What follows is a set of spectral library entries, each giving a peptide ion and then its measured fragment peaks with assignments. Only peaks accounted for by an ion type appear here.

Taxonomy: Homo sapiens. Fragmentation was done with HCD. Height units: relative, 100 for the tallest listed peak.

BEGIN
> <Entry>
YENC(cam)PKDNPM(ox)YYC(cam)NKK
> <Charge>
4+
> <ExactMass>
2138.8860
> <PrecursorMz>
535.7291
129.102 [18] (y1-H2O)
130.086 [5] (y1-NH3)
133.043 [9] (immonium C(cam))
136.075 [100] (immonium Y)
147.113 [6] (y1)
265.118 [15] (a2)
275.207 [2] (y2)
293.112 [5] (b2)
356.676 [2] (y5++)
389.249 [2] (y3)
403.175 [2] (internal-C(cam)NK)
438.203 [3] (y6++)
455.227 [3] (internal-PKDN)
502.695 [3] (b8-NH3++)
511.206 [7] (b8++)
528.252 [4] (y8-CH4SO++)
549.281 [6] (y4)
560.252 [7] (y8++)
699.310 [2] (internal-PKDNPM(ox))
712.346 [7] (y5)
755.359 [4] (y12-CH4SO++)
755.864 [4] (y12-CH4SO++ M+1)
787.359 [7] (y12++)
875.405 [11] (y6)
1021.399 [2] (b8)
1022.427 [2] (y7)
END
Match confidence: 0.99

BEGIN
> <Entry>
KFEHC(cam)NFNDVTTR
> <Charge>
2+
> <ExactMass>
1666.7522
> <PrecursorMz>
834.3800
110.071 [43] (immonium H)
120.080 [5] (immonium F)
133.043 [4] (immonium C(cam))
175.119 [35] (y1)
249.098 [17] (internal-EH-H2O)
258.159 [9] (b2-H2O)
259.141 [8] (b2-NH3)
267.108 [24] (internal-EH)
276.168 [19] (b2)
298.096 [14] (internal-HC(cam))
360.190 [8] (y3-NH3)
377.214 [29] (y3)
387.201 [18] (b3-H2O)
405.214 [29] (b3)
414.176 [10] (internal-FEH)
427.136 [5] (internal-EHC(cam))
476.282 [86] (y4)
514.277 [10] (a4)
524.261 [3] (b4-H2O)
542.273 [42] (b4)
591.306 [8] (y5)
623.764 [4] (y10-NH3++)
632.280 [82] (y10++)
687.795 [32] (b11-H2O++)
696.802 [23] (b11++)
702.298 [17] (b5)
705.352 [27] (y6)
761.826 [10] (y12-NH3++)
770.334 [48] (y12++)
799.317 [4] (b6-NH3)
816.344 [3] (b6)
825.369 [25] (precursor-H2O++)
825.870 [56] (precursor-NH3++)
852.419 [20] (y7)
946.382 [4] (b7-NH3)
949.438 [4] (y8-NH3)
963.417 [4] (b7)
966.464 [59] (y8)
1109.460 [8] (y9-NH3)
1126.494 [100] (y9)
1175.461 [8] (b9-NH3)
1192.483 [28] (b9)
1263.552 [54] (y10)
1291.548 [8] (b10)
1392.599 [29] (b11)
1539.676 [10] (y12)
END
Match confidence: 0.99